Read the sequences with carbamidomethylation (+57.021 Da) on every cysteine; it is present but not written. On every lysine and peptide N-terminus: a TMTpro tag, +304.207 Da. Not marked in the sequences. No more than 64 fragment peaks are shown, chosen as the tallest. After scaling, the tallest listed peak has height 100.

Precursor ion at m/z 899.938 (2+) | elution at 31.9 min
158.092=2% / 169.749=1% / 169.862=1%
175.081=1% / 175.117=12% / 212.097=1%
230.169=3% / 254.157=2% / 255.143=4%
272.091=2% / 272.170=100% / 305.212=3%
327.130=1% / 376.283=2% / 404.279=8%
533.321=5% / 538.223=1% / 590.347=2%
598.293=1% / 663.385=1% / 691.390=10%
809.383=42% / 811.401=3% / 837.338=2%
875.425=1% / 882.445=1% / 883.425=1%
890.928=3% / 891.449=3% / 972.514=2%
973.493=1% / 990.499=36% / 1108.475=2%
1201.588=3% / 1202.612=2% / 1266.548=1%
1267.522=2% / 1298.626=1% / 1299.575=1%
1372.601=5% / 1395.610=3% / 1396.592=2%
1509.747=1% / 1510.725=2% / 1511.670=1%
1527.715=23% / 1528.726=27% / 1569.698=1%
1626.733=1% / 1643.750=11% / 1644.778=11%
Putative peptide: VEGTPSDPNPNDPR
Reliability: near certain
Lower-ranked matches: nothing close
PTMs: only the fixed ones | Molecular formula: C69[13C]7H120N20[15N]2O28 | Monoisotopic mass: 1797.8818 Da | Share of listed intensity explained: 80% | Protein match: Mannose-1-phosphate guanylyltransferase regulatory subunit alpha (GMPPA, Q96IJ6) | Position in protein: 353-366 | Residues whose order the peaks leave open: P5-D7, P8-N9, P10-D12
Interpreted peaks: 158.092 is y1-NH3; 175.117 is y1; 254.157 is y2-H2O; 255.143 is y2-NH3; 272.170 is y2; 305.212 is intact tag; 327.130 is int(DPN); 376.283 is a1; 404.279 is b1; 533.321 is b2; 538.223 is int(PNPND); 590.347 is b3; 598.293 is y5; 691.390 is b4; 809.383 is y7; 890.928 is precursor-H2O++; 990.499 is b7; 1201.588 is b9; 1266.548 is y12; 1395.610 is y13; 1527.715 is b12; 1528.726 is b12 M+1

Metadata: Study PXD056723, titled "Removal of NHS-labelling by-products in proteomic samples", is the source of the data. Species listed for the study: Homo sapiens and Bos taurus. The study develops a post-labelling treatment to reverse over-labelling of serine, threonine and tyrosine residues by NHS-ester isobaric (TMT) reagents, aiming to improve identification and quantitation. A BSA/casein digest was treated with methanol, ammonium hydroxide, hydroxylamine or methylamine, and TMTpro-labelled Expi293 human cell peptides were quenched with Tris, hydroxylamine or methylamine, then pooled and phospho-enriched to test compatibility with phosphopeptides. The sample: strain: Expi293; material: cell line tryptic peptides; treatment: Tris quench. The enzyme used for digestion was trypsin. Spectra were recorded on Orbitrap Ascend using HCD fragmentation.